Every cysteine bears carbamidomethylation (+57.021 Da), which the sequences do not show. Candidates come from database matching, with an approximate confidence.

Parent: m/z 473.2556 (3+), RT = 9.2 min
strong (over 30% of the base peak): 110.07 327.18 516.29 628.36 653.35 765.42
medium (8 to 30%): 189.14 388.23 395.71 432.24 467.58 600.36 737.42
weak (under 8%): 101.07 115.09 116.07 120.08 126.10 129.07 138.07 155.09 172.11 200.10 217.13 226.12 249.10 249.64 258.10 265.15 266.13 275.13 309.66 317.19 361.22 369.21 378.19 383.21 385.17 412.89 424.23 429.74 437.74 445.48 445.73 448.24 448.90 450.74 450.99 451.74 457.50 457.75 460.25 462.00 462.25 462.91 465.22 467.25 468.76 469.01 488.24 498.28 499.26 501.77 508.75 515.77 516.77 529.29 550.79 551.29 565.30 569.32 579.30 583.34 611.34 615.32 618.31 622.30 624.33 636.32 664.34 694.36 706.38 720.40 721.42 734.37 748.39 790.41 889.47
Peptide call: R(+14.02)FGGPVHHQAQR(+14.02) [fairly confident, 90%]
Chemical formula: C62H96N24O15; Theoretical neutral mass: 1416.7487 Da; Error: -2.6 ppm; Matched intensity: 83%; Cleavages seen: 10 of 11; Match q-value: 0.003; Organism: Homo sapiens; Order taken from the database: none
Fragment ions: imm Q 101.07, imm H 110.07, imm F 120.08, y1-NH3 172.11, y1 189.14, int QA 200.10, b5++ 265.15, int HQ 266.13, int HH 275.13, y2 317.19, y5++ 327.18, b7++ 383.21, y3 388.23, y6++ 395.71, b4 432.24, b8++ 451.74, int HQAQ 465.22, precursor-H2O+++ 467.25, precursor-NH3+++ 467.58, y4-H2O 498.28, y4-NH3 499.26, b9++ 515.77, y4 516.29, b5 529.29, y10++ 550.79, b10++ 551.29, a6 600.36, b6-NH3 611.34, b11++ 615.32, y11++ 624.33, b6 628.36, y5-NH3 636.32, y5 653.35, a7 737.42, b7-NH3 748.39, b7 765.42, y6 790.41, y7 889.47

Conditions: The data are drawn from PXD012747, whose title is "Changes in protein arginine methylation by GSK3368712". The sample originates from Homo sapiens. The proteins underwent trypsin digestion. The method of fragmentation was HCD.